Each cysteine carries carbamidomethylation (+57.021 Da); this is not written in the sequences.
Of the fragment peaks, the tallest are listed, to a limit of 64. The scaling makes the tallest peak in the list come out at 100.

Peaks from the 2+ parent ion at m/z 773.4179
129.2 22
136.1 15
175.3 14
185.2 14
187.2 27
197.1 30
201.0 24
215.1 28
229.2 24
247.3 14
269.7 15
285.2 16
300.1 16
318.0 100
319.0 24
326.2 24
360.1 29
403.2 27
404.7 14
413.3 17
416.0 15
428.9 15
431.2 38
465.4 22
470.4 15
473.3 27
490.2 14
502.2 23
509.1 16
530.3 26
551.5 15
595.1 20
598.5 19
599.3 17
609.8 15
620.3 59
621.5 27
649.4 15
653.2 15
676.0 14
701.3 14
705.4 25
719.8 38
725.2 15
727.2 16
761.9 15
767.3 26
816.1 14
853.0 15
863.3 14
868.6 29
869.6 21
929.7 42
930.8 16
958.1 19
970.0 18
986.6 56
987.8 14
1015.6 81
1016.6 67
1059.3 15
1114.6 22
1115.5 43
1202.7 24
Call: LTESEGPIVFLGQR
Match confidence: high
Not ruled out: -
Elemental formula: C69H112N18O22; Calculated monoisotopic mass: 1544.8199 Da; Mass error: +0.9 ppm; Matched intensity: 34%; Cleavages seen: 8 of 13; Stretches of unproven order: L1-T2, P7-V9, G12-R14
Fragment assignments:
187.2: a2
197.1: b2-H2O
215.1: b2
285.2: y2-H2O
326.2: b3-H2O
360.1: y3
403.2: a4
413.3: b4-H2O
431.2: b4
465.4: y8++
473.3: y4
620.3: y5
701.3: y6-H2O
929.7: y8
930.8: y8 13C
986.6: y9
1115.5: y10
1202.7: y11

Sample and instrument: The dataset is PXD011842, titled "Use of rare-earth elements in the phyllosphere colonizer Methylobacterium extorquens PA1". Sample source (organism): Methylorubrum extorquens PA1. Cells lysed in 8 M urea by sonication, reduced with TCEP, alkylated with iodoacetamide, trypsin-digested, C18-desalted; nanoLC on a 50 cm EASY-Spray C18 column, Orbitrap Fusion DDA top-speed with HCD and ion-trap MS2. Conditions of this sample: strain: PA1; material: bacterial cells; setting: in planta (Arabidopsis thaliana phyllosphere). The peptides come from proteins digested with trypsin. Note that the data were acquired on Orbitrap Fusion with HCD fragmentation. Fragment tolerance: 0.5 m/z.